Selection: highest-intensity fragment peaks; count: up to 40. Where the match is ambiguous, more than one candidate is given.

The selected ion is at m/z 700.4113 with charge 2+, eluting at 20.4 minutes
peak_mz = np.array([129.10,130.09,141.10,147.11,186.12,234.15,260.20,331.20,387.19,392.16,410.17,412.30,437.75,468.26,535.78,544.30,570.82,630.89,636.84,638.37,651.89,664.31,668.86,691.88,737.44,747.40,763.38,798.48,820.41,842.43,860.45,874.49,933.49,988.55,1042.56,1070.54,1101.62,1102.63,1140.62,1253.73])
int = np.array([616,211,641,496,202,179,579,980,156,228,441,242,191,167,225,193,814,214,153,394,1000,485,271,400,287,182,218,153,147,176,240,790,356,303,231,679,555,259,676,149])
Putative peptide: K(cam)IIKEEINDIK, 0.65; (cam)-KIIKEEINDIK, 0.20
Same sequence; the site is what is uncertain.
Protein match: Cyclic GMP-AMP synthase (CGAS, Q8N884)
Taxon: Homo sapiens
Peak identities, assuming the first:
mz,ion
129.10,y1-H2O+
130.09,y1-NH3+
147.11,y1+
260.20,y2+
387.19,int KEE
412.30,b3+
570.82,b9++
798.48,b6+
842.43,y7-H2O+
860.45,y7+
988.55,y8+
1101.62,y9+
1140.62,b9+
1253.73,b10+

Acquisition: In terms of species, the sample is from Homo sapiens. Experimental condition: strain: HEK293A; material: cell lysate immunoprecipitate; extract: S-protein agarose pull-down, SDS-PAGE gel slices, trypsin digest. Protein cleavage by trypsin. Data were collected with HCD fragmentation on LTQ Orbitrap Elite.